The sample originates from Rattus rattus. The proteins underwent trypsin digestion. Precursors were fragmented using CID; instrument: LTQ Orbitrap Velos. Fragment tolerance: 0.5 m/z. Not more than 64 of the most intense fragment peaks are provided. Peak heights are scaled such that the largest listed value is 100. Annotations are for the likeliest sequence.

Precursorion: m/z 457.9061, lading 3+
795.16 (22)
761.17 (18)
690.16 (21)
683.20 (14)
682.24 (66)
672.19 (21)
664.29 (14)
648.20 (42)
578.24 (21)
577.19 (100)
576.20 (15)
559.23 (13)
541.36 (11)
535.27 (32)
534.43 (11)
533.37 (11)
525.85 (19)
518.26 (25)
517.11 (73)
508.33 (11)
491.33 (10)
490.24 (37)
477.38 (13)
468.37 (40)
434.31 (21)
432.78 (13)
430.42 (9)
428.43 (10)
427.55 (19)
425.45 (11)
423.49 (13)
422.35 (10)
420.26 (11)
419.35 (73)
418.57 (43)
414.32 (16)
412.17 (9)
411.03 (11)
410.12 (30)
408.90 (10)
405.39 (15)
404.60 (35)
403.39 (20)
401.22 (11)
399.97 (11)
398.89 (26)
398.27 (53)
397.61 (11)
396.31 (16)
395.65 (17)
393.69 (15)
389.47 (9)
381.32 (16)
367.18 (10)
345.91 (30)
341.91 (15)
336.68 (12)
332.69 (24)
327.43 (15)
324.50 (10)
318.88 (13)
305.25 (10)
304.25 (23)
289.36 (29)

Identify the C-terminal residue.
Residue: arginine (R).

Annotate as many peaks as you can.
{"y2": 304.25, "y4": 490.24, "y5": 577.19, "y5++": 289.36, "y6": 690.16, "y6++": 345.91, "b1": 434.31, "b2": 535.27, "b3": 682.24, "b4++": 398.27, "b6++": 477.38, "b6-H2O++": 468.37, "y7++ or y3": 419.35, "y4 13C": 491.33, "y5 13C": 578.24, "b3 13C": 683.20}

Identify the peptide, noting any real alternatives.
{"(itraq8)-ETFLSADER": "99%"}

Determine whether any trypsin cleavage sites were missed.
No missed cleavages.

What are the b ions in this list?
b1, b2, b3, b4 and b6.

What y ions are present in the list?
y2, y4, y5 and y6.

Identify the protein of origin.
Phosphoinositide 3-kinase regulatory subunit 4 (Pik3r4, P0C0R5, Rattus norvegicus), residues 334 to 342.